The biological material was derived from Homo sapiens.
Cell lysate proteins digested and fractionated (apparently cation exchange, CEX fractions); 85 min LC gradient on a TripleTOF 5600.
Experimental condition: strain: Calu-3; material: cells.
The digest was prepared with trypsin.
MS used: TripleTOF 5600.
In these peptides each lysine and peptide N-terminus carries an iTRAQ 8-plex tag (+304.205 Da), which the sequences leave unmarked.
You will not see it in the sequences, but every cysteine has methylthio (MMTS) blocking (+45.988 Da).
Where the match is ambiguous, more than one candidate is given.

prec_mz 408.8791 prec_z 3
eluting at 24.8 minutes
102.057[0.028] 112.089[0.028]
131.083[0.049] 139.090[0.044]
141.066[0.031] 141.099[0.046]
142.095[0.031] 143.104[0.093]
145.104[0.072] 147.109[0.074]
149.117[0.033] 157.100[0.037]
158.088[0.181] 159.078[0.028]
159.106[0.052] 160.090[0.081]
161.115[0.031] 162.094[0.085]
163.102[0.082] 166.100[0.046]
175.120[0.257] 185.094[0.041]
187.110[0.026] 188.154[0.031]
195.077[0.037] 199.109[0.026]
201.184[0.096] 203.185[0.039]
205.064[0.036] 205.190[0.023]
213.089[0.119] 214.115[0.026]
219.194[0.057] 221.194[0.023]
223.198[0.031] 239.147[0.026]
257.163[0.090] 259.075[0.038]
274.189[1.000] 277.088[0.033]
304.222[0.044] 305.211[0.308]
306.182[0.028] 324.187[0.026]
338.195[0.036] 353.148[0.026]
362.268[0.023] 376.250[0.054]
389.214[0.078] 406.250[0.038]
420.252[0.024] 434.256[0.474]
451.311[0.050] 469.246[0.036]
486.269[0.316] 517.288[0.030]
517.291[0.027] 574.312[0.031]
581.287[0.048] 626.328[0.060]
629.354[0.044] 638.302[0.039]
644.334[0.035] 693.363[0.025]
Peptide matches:
1. EM(ox)GTPDVR, very strong, 99%
Modifications: oxidation on M2 | Chemical formula: C43[13C]7H85N14[15N]O18S | Calculated monoisotopic mass: 1223.6123 Da | Precursor error: +2.6 ppm | Share of listed intensity explained: 60% | Bond coverage: 7 of 7 | Protein: Large ribosomal subunit protein eL31 (RPL31, P62899) | Protein positions: 56-63 | Taxon: Homo sapiens
Peak identities: 274.189 = y2+ | 434.256 = b1+ | 486.269 = y4+ | 305.211 = tag ion | 175.120 = y1+ | 213.089 = int PD | 257.163 = y2-NH3+ | 389.214 = y3+ | 626.328 = y6-H2O+ | 581.287 = b2+ | 185.094 = int PD-CO | 638.302 = b3+ | 469.246 = y4-NH3+ | 205.064 = int M(ox)G | 644.334 = y6+ | 141.066 = int GT-H2O | 574.312 = b3-CH4SO+ | 159.078 = int GT | 517.291 = b2-CH4SO+ | 199.109 = int TP